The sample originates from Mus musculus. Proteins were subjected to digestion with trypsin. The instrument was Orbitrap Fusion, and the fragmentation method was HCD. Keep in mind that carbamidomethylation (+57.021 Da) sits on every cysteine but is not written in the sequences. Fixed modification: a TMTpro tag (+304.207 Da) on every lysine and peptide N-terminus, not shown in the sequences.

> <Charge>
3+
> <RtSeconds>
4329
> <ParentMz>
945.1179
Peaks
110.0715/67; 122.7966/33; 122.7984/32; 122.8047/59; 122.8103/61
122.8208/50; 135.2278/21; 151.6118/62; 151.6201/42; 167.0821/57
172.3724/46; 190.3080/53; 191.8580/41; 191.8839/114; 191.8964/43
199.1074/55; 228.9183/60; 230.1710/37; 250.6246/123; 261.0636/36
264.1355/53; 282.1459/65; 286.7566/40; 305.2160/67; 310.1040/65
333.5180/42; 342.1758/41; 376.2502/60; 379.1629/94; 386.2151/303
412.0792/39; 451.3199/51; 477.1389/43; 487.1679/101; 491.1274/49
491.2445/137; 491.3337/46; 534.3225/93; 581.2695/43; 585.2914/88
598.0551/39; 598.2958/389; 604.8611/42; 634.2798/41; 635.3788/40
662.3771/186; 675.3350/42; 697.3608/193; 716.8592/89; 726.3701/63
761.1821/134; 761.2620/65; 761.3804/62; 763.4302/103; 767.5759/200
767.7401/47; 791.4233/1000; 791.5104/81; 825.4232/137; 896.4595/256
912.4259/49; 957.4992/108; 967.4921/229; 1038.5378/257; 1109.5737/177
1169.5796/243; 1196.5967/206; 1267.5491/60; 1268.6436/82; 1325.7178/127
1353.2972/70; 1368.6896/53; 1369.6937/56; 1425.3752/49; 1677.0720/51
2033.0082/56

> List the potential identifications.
{"AGTQEPS(ph)PDPTTASAAAAQVPDGGPR": 0.99}

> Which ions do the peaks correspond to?
199.1074 -> int. PT | 305.2160 -> tag ion | 342.1758 -> int. AAAQ | 376.2502 -> b1 | 386.2151 -> y4 | 477.1389 -> int. PS(ph)PD | 534.3225 -> b3 | 581.2695 -> y6-NH3 | 598.2958 -> y6 | 662.3771 -> b4 | 697.3608 -> y7 | 726.3701 -> y16-H2O++ | 763.4302 -> a5 | 791.4233 -> b5 | 825.4232 -> y8 | 896.4595 -> y9 | 957.4992 -> b7-H3PO4 | 967.4921 -> y10 | 1038.5378 -> y11 | 1109.5737 -> y12 | 1169.5796 -> b9-H3PO4 | 1196.5967 -> y13 | 1267.5491 -> b9 | 1368.6896 -> y15 | 1369.6937 -> y15 isotope

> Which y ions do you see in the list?
y4, y6, y7, y8, y9, y10, y11, y12, y13 and y15.